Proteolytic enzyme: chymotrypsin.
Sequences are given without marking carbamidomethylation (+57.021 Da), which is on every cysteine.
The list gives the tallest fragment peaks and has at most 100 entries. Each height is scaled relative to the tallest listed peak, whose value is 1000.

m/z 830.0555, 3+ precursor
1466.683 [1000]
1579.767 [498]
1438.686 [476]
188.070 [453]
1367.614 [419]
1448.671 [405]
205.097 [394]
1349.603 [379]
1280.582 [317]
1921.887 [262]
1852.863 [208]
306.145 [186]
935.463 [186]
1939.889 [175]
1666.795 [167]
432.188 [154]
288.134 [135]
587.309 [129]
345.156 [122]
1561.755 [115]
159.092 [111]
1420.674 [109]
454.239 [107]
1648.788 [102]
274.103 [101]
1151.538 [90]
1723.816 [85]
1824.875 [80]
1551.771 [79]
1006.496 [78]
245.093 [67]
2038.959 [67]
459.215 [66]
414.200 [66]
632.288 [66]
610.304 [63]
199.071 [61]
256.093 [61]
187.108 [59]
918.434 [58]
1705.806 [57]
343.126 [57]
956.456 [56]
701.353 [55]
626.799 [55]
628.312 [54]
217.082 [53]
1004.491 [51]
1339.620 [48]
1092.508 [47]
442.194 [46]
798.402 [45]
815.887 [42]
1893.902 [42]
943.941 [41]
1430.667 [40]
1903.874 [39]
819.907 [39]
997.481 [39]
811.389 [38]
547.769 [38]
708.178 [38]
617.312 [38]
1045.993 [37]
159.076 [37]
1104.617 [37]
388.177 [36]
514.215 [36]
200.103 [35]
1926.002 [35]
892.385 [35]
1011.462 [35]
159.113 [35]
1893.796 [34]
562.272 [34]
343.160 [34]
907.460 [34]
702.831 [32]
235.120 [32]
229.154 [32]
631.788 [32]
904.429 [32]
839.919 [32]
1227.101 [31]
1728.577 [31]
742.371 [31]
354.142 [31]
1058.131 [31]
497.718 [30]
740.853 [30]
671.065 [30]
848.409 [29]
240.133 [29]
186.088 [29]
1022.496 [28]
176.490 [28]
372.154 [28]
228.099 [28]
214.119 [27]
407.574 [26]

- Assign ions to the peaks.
  205.097,y1 +W
306.145,y2 +T
388.177,b3 +RCA
459.215,b4 +A
587.309,b5 +K
701.353,b7 +GG
798.402,b8 +P
935.463,b9 +H
1022.496,b10 +S
1151.538,b11 +E
1280.582,b12 +E
1367.614,b13 +S
1466.683,b14 +V
1579.767,b15 +I
1666.795,b16 +S
1723.816,b17 +G
1852.863,b18 +E
1939.889,b19 +S
2038.959,b20 +V
288.134,y2-H2O
345.156,y3-H2O
432.188,y4-H2O
918.434,b9-NH3
1004.491,b10-H2O
631.788,b12-H2O++
1349.603,b13-H2O
1448.671,b14-H2O
1561.755,b15-H2O
1648.788,b16-H2O
1705.806,b17-H2O
1921.887,b19-H2O
1339.620,a13
1438.686,a14
1551.771,a15
1824.875,a18
159.076,int(GT)
159.113,int(SV-CO)
187.108,int(SV)
199.071,int(SE-H2O)
217.082,int(SE)
235.120,int(PH)
256.093,int(SGE-H2O)
274.103,int(SGE)
354.142,int(HSE)
159.092,W immonium

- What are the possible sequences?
  RCAAKGGPHSEESVISGESVSGTW
ID confidence: 99%
Lower-ranked matches: n/a

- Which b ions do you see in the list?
  b3, b4, b5, b7, b8, b9, b10, b11, b12, b13, b14, b15, b16, b17, b18, b19 and b20.

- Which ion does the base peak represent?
  That's b14 at m/z 1466.683, in other words the first 14 residues (RCAAKGGPHSEESV), charge 1+.

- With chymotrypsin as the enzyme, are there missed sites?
  No site was missed.